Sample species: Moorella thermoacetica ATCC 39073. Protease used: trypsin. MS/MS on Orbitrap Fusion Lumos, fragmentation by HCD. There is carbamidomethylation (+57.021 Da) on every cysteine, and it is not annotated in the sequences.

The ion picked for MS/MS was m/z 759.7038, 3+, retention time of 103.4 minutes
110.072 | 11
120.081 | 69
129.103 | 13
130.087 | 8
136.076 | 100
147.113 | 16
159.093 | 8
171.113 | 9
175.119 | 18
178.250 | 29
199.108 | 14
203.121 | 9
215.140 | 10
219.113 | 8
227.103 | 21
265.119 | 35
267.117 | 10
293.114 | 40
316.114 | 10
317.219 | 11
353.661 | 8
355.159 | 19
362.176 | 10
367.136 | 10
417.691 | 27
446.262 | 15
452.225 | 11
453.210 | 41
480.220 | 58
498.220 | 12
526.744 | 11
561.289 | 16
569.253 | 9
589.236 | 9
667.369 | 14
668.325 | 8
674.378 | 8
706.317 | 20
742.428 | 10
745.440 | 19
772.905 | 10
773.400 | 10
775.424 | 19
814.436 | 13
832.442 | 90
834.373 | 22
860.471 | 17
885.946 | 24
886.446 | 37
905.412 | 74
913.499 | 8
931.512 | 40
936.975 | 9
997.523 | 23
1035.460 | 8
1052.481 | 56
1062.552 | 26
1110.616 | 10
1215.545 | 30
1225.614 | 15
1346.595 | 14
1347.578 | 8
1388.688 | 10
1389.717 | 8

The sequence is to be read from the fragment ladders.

The precursor has m/z 759.7038 and charge 3+, which gives a neutral mass of 2276.090 Da.

y ladder from the C-terminus, baseline water + proton = 19.018:
y1 147.113: +128.095 = K
y3 317.219: +170.106 = a gap that fits A + V, or G + L/I (order open)
y4 446.262: +129.043 = E
y5 561.289: +115.027 = D
y6 674.378: +113.089 = L/I
y7 775.424: +101.046 = T
y8 832.442: +57.018 = G
y9 931.512: +99.070 = V
y10 1062.552: +131.040 = M
y11 1225.614: +163.062 = Y
Whole peptide (MH+) minus the last y ion: 1051.48 = a gap, left open

b ladder (N-terminus first), start = proton (1.007):
b ion 367.136: +366.129 = a gap, left open
b ion 480.220: +113.084 = L/I
b ion 706.317: +226.097 = a gap that fits E + P (order open)
b ion 834.373: +128.056 = Q
b ion 905.412: +71.039 = A
b ion 1052.481: +147.069 = F
b ion 1215.545: +163.064 = Y
b ion 1346.595: +131.050 = M

So far the sequence reads [366.129 Da]L[226.097 Da]QAFYMVGTLDE[170.106 Da]K, with masses in place of the unread parts. L stands for leucine or isoleucine, which have the same mass.

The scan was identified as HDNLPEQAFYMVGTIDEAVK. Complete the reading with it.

366.129: HDN, 366.129 by calculation
226.097: PE, 226.095 by calculation
170.106: AV, 170.106 by calculation
Peptide mass: 2276.078 Da (calculated).

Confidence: 99%
Peak annotations: 110.072 imm(H), 120.081 imm(F), 129.103 y1-H2O, 130.087 y1-NH3, 136.076 imm(Y), 147.113 y1, 171.113 internal-AV, 199.108 internal-PE-CO, 215.140 internal-TI, 219.113 internal-AF, 227.103 internal-PE, 316.114 internal-DEA, 317.219 y3, 353.661 b6^2, 355.159 internal-PEQ, 367.136 b3, 417.691 b7^2, 446.262 y4, 452.225 a4, 453.210 b8^2, 480.220 b4, 526.744 b9^2, 561.289 y5, 674.378 y6, 706.317 b6, 775.424 y7, 814.436 y8-H2O, 832.442 y8, 834.373 b7, 905.412 b8, 913.499 y9-H2O, 931.512 y9, 1035.460 b9-NH3, 1052.481 b9, 1062.552 y10, 1215.545 b10, 1225.614 y11, 1346.595 b11